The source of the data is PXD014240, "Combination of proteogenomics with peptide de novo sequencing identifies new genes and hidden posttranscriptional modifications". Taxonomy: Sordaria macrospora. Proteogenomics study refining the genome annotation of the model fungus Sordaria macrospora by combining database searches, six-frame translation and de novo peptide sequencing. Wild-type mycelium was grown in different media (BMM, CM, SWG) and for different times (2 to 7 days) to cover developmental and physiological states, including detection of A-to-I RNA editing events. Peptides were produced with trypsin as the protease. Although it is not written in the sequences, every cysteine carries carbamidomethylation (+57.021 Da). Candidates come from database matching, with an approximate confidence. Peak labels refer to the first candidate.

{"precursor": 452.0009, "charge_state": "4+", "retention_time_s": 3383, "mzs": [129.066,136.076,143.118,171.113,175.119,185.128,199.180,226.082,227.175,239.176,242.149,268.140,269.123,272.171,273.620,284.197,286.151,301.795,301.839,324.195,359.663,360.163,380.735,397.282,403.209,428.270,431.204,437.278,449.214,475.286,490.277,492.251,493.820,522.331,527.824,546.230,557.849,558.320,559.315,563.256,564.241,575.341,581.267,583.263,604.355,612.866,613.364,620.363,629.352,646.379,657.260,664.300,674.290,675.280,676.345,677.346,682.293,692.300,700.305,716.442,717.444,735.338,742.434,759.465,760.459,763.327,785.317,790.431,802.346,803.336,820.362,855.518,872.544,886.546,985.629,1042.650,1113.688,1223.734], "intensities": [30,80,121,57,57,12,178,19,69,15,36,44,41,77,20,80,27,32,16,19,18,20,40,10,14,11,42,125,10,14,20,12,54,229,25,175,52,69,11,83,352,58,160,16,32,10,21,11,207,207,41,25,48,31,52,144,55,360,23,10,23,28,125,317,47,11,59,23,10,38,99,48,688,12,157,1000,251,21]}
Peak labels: 175.119: y1; 272.171: y2; 428.270: y3; 575.341: y4; 646.379: y5; 759.465: y6; 872.544: y7; 985.629: y8; 1042.650: y9; 1113.688: y10; 559.315: y14+++; 286.151: b2; 449.214: b3; 564.241: b4; 692.300: b5; 820.362: b7; 558.320: y4-NH3; 629.352: y5-NH3; 742.434: y6-NH3; 855.518: y7-NH3; 612.866: y11-NH3++; 268.140: b2-H2O; 269.123: b2-NH3; 431.204: b3-H2O; 546.230: b4-H2O; 273.620: b4-H2O++; 674.290: b5-H2O; 802.346: b7-H2O; 803.336: b7-NH3; 664.300: a5; 129.066: int(AG); 143.118: int(GI-CO); 171.113: int(GI); 185.128: int(LA); 199.180: int(IL-CO); 227.175: int(IL); 242.149: int(AGI); 284.197: int(GIL); 397.282: int(GILL); 563.256: int(RYDQ); 136.076: imm(Y)
Sequence: ERYDQAGILLAFRPR
Est. probability: 0.99
Also possible: none in contention
Molecular formula: C81H129N25O22; Precursor mass error: +0.1 ppm; Intensity explained: 78%; Bonds covered: 14 of 14; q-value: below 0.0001; From protein: Uncharacterized protein (SMACR_01072, A0A8S8ZLU2); Protein positions: 117-131; Residues whose order the peaks leave open: none